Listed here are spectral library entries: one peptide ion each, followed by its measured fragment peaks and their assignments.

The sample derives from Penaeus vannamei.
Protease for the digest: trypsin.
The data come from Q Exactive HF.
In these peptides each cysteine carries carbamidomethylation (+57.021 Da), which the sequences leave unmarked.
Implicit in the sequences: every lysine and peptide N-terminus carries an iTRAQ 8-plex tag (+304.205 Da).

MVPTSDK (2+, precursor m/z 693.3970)
(110.0716,172), (141.0934,176), (143.1012,304), (143.1104,141), (145.1005,421)
(145.1102,161), (147.1101,175), (161.1108,104), (163.1110,213), (175.1192,619)
(201.1822,999), (203.1838,204), (205.1903,93), (219.1926,820), (221.1941,172)
(272.1726,92), (277.1653,111), (300.1183,99), (305.2096,360) "tag ion", (323.2189,102)
(376.2395,121), (408.2576,109) "a1", (433.2625,134), (436.2512,897) "b1", (451.3163,573) "y1"
(457.2042,545), (462.2463,212), (474.2342,91), (491.2695,91), (507.3252,154) "a2"
(535.3202,596) "b2", (590.4264,268), (675.4119,226), (676.4000,424), (684.3248,94)
(851.4750,515) "y5", (923.4455,211), (950.5475,132) "y6", (1081.5853,311), (1082.5521,139)
Match confidence: probable, 85%

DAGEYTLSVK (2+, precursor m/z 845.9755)
(110.0714,321), (136.0756,180) "immonium Y", (141.0933,214), (143.1012,274), (143.1102,127)
(145.0993,400), (145.1100,118), (147.1097,208), (149.1164,100), (156.0769,248)
(159.1039,140), (161.1106,118), (163.1112,216), (175.1191,313), (201.1819,999)
(203.1837,295), (205.1904,155), (219.1924,735), (221.1939,259), (223.2004,118)
(226.1186,165), (253.0784,121), (305.2083,274) "tag ion", (323.2172,185), (354.1765,134)
(374.2274,123), (387.2708,120), (404.2782,657), (419.2370,149), (420.2368,644) "b1"
(444.2450,111), (451.3148,494) "y1", (491.2774,134) "b2", (622.3284,131), (637.4182,131) "y3"
(677.3394,201) "b4", (840.3989,114) "b5", (941.4443,124) "b6", (1123.5459,112) "b8-H2O", (1386.7405,246)
Match confidence: secure, 99%

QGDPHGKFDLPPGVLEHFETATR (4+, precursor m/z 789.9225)
(110.0715,299) "immonium H", (136.0753,60), (143.0991,72), (145.0990,124), (163.1105,60)
(175.1189,119) "y1", (201.1814,238), (219.1922,223), (221.1940,69), (276.1662,63) "y2"
(305.2082,82), (323.2096,80), (351.2021,65) "PPGV internal", (431.2139,189) "y7++", (433.2694,117) "b1"
(448.2510,90) "y4", (451.3138,89), (463.2561,80), (493.7672,108), (550.3121,90)
(552.2774,60) "y9++", (577.2935,153) "y5", (593.3347,58), (598.8410,60), (601.0002,67) "b11+++"
(604.3124,57), (605.3170,999) "b3", (676.3792,68), (678.8491,71) "y12++", (724.3601,285) "y6"
(727.3746,335) "y13++", (795.9265,162) "b9++", (851.4604,123) "y20+++", (861.4207,218) "y7", (986.5364,57) "PHGKFD internal"
(990.4629,142) "y8", (1099.6184,65), (1103.5477,94) "y9", (1356.6888,145) "y12", (1453.7434,98) "y13"
Match confidence: secure, 99%